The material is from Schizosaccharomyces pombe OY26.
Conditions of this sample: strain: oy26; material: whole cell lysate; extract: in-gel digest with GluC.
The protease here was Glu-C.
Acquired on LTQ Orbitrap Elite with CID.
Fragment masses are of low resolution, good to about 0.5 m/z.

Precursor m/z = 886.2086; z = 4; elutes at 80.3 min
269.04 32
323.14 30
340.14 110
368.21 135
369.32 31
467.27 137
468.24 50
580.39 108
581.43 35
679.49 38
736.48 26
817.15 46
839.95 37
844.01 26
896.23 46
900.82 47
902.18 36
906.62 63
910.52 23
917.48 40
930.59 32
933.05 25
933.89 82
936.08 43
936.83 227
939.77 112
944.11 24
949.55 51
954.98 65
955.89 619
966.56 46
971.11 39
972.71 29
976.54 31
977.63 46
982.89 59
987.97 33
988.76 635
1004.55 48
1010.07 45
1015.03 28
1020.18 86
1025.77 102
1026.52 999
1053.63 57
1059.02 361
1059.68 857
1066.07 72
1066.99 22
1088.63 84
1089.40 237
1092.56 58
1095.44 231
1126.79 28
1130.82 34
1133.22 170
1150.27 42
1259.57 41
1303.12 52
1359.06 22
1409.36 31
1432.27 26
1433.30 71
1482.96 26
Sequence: [Delta:H(2)C(2)]-AGNVVIVGGGDTATVAKKYGKEDALSHVSTGGGASLE
Match confidence: 0.35
Alternatives: none
Marked peaks:
y19^2: 939.77
y30^2: 1432.27
y32^3: 1025.77
y33^3: 1059.02
b3: 269.04
b4: 368.21
b5: 467.27
b6: 580.39
b7: 679.49
b8: 736.48
b20-H2O^2: 933.89
b35-H2O^3: 1088.63
a4 or b7^2: 340.14
b4 iso1: 369.32
b5 iso1: 468.24
b6 iso1: 581.43